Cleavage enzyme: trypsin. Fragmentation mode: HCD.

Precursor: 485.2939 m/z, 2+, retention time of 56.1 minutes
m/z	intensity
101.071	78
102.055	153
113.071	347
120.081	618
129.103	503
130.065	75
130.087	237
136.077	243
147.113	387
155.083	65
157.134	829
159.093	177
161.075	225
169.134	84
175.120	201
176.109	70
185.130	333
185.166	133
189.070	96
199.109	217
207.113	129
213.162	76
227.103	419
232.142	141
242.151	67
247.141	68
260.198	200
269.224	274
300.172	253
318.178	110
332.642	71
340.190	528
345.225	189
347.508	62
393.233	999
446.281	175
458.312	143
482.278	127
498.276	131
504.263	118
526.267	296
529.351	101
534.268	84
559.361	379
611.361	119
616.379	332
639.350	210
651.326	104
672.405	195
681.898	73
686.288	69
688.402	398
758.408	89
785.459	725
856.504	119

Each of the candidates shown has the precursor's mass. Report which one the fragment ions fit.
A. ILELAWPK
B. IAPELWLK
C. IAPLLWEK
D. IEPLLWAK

B.

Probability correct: 99%
Assigned peaks:
y(6) 2+: 393.233
a(2): 157.134
y(6): 785.459
PEL internal: 340.190
y(1)-H2O: 129.103
y(5): 688.402
y(1): 147.113
y(4): 559.361
b(2): 185.130
PELW internal: 526.267
y(1)-NH3: 130.087
PELWL internal: 639.350
y(2): 260.198
imm. W: 159.093
y(3): 446.281
imm. E: 102.055
y(7): 856.504